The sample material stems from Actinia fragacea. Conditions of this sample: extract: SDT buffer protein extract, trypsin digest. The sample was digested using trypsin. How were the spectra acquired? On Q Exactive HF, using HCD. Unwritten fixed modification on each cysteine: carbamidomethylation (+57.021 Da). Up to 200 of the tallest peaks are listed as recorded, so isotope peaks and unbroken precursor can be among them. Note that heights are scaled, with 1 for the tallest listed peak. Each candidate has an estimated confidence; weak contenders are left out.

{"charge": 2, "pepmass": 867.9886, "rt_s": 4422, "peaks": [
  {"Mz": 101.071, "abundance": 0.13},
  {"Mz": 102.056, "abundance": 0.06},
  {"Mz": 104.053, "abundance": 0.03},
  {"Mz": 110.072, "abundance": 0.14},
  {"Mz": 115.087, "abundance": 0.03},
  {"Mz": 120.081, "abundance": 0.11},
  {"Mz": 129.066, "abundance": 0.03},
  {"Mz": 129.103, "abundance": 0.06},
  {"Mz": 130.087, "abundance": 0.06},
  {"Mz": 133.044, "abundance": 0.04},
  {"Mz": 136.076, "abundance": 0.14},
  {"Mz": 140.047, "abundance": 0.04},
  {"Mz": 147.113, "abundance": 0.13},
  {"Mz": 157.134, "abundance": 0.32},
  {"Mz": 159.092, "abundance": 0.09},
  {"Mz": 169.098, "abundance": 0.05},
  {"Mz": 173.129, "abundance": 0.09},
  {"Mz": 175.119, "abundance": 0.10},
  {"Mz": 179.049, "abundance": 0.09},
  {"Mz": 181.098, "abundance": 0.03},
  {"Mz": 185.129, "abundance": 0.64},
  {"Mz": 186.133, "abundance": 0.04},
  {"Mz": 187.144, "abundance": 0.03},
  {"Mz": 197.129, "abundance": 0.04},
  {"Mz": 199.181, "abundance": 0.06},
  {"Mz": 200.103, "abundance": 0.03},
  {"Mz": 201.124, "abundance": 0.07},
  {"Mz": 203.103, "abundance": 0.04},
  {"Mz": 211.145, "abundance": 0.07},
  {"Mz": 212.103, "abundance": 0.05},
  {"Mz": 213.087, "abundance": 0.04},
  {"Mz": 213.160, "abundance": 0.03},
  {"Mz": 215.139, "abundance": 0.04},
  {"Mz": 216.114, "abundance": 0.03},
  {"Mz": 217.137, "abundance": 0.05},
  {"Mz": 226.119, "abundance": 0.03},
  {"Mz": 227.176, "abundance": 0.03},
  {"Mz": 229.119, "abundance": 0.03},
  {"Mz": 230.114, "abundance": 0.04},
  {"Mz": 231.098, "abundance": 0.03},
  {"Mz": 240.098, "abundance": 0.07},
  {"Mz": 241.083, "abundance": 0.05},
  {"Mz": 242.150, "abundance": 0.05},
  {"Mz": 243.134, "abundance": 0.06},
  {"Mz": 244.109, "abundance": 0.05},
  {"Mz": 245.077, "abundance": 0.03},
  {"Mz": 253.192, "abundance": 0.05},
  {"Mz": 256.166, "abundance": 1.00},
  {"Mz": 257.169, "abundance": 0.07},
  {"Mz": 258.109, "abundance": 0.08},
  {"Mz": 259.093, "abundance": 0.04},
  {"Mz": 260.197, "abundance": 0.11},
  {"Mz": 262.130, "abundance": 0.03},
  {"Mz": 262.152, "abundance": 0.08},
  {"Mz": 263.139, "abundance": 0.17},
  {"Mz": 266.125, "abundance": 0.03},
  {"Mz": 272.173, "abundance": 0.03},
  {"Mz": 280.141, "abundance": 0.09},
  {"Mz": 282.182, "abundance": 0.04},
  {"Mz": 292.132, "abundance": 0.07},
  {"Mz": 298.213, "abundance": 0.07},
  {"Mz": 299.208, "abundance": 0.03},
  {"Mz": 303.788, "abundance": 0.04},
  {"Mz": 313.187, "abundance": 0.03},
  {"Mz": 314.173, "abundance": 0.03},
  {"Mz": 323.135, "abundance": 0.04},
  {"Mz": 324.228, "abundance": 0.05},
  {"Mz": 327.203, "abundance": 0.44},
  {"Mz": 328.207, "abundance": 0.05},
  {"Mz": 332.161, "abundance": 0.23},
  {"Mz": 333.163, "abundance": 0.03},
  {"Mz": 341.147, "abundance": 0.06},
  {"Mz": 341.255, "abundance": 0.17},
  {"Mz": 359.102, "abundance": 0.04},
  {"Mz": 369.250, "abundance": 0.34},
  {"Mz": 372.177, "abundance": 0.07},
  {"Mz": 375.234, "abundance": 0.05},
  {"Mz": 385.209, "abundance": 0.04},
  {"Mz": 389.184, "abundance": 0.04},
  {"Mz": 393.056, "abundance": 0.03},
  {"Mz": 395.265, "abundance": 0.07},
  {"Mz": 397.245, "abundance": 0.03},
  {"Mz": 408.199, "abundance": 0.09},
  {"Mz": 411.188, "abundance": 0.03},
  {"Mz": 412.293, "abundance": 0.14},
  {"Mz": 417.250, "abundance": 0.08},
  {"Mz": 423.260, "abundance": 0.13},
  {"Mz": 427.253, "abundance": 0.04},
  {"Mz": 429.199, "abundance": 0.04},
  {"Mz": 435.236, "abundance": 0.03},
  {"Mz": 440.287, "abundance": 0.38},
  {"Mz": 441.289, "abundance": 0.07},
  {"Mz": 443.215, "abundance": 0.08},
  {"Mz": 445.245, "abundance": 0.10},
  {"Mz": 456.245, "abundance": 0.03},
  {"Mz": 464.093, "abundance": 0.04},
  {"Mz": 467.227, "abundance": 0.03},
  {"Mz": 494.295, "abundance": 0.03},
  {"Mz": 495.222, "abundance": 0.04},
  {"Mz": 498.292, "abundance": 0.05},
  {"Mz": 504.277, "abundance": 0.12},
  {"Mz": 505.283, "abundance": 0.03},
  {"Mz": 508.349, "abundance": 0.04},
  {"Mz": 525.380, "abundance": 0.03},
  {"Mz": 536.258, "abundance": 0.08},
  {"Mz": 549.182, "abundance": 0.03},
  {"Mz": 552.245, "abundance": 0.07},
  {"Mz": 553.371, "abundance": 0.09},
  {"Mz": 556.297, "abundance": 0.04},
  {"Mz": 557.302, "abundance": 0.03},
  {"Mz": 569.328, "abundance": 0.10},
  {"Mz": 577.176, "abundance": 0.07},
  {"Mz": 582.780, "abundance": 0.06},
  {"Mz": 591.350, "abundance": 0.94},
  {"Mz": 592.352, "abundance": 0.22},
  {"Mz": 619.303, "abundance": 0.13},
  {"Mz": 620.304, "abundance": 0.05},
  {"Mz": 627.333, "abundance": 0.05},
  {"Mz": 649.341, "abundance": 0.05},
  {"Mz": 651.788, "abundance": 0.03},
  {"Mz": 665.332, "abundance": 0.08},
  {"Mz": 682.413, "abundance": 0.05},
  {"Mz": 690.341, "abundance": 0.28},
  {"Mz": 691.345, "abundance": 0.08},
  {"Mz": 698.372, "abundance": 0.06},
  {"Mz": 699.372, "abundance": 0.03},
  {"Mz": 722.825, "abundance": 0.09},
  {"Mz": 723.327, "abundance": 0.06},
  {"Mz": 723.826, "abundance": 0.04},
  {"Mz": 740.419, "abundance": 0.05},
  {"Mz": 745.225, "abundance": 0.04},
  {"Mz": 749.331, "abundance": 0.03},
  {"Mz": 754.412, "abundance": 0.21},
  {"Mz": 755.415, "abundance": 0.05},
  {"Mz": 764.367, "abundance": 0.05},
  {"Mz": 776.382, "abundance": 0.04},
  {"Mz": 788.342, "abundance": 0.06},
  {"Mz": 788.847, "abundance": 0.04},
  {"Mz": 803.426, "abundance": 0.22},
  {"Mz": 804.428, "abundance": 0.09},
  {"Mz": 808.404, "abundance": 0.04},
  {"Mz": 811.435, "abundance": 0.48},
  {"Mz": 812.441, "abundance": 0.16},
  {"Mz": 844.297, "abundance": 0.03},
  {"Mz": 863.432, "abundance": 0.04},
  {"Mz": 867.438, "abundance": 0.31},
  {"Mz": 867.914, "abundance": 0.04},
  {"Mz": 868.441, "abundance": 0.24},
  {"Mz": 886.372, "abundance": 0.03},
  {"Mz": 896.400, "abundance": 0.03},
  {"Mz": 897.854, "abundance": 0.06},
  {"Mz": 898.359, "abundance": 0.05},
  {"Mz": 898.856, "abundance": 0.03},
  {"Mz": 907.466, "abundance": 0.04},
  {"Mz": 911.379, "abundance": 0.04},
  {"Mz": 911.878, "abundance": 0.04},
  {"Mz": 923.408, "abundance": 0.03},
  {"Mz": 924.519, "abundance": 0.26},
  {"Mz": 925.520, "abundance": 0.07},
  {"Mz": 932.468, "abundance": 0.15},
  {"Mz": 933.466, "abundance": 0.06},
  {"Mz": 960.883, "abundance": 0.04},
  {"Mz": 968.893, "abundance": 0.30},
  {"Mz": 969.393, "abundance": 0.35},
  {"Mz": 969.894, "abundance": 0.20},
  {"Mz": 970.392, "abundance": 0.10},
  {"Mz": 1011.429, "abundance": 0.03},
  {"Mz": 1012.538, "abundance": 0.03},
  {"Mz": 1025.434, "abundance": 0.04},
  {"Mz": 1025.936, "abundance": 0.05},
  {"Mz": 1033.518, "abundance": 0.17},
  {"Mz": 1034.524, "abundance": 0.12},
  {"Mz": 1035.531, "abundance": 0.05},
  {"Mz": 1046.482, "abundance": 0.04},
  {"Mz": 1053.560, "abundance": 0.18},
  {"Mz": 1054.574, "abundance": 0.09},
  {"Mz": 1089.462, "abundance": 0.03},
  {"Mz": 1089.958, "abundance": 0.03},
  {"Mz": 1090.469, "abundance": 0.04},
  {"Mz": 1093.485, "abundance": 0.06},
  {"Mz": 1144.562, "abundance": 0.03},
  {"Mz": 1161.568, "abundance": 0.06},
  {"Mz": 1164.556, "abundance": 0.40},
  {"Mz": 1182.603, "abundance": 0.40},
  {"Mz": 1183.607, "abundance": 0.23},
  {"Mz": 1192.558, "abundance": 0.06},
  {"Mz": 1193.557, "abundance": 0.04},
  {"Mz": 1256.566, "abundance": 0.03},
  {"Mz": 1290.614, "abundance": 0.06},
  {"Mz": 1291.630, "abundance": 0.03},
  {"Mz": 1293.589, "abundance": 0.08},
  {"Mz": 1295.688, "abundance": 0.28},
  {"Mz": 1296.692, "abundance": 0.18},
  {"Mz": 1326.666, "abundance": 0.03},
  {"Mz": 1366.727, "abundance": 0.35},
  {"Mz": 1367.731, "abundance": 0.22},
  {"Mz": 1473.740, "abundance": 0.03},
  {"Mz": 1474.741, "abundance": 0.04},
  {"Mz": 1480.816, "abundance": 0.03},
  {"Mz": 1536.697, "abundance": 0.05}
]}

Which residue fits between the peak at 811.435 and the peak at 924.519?
Gap of 113.084 observed, consistent with residue mass 113.084 for leucine or isoleucine (L/I).

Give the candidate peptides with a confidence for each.
ALAIAIEEIGYPAYIK, 0.99

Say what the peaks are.
256.166,b(3)
591.350,y(5)
185.129,b(2)
811.435,y(7)
1182.603,y(10)
440.287,b(5)
1366.727,y(12)
369.250,b(4)
157.134,a(2)
1295.688,y(11)
924.519,y(8)
1183.607,y(10) isotope
332.161,internal YPA
1367.731,y(12) isotope
592.352,y(5) isotope
754.412,y(6)
1296.692,y(11) isotope
1053.560,y(9)
341.255,a(4)
812.441,y(7) isotope
412.293,a(5)
136.076,imm(Y)
423.260,y(3)
147.113,y(1)
260.197,y(2)
445.245,internal PAYI
553.371,b(6)
443.215,internal AIEE
257.169,b(3) isotope
925.520,y(8) isotope
441.289,b(5) isotope
298.213,internal LAI
372.177,internal IEE
129.103,y(1)-H2O
243.134,internal IE
130.087,y(1)-NH3
102.056,imm(E)
241.083,internal EE-H2O
169.098,internal PA
755.415,y(6) isotope
682.413,b(7)
429.199,internal EEIG
259.093,internal EE
186.133,b(2) isotope
495.222,internal YPAY
389.184,internal GYPA
215.139,internal IE-CO
427.253,internal IAIE
231.098,internal EE-CO
333.163,internal YPA isotope
314.173,internal AIE
525.380,a(6)
494.295,y(4)

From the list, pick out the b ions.
b2, b3, b4, b5, b6 and b7.